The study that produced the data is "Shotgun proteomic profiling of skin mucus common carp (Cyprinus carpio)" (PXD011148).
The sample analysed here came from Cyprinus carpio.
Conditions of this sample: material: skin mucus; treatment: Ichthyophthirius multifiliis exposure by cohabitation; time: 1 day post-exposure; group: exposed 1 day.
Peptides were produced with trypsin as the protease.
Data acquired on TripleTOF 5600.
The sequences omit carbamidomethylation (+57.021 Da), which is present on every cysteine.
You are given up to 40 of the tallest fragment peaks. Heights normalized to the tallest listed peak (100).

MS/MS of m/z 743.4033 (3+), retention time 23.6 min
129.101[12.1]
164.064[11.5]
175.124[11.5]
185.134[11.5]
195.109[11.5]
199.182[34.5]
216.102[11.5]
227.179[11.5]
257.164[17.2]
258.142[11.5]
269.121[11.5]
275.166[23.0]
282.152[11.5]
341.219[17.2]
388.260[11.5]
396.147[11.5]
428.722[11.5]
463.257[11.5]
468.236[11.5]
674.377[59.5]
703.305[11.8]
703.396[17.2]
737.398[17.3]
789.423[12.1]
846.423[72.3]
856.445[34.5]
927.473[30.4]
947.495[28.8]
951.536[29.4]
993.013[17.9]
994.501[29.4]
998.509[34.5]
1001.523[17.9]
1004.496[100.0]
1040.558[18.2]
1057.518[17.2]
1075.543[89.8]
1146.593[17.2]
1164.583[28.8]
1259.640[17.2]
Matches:
#1 LLNEKNKELAAGTGDGTQIQK (secure)
PTMs: none
Molecular formula: C94H162N28O34
Monoisotopic mass: 2227.1808 Da
Error: +3.2 ppm
Intensity explained: 64%
Peak annotations: 275.166 = y2; 388.260 = y3; 674.377 = y6; 789.423 = y7; 846.423 = y8; 947.495 = y9; 1004.496 = y10; 1075.543 = y11; 1146.593 = y12; 1259.640 = y13; 1001.523 = y19^2; 227.179 = b2; 341.219 = b3; 257.164 = y2-H2O; 258.142 = y2-NH3; 1057.518 = y11-H2O; 993.013 = y19-NH3^2; 951.536 = b8-H2O; 199.182 = a2; 737.398 = p-H2O^3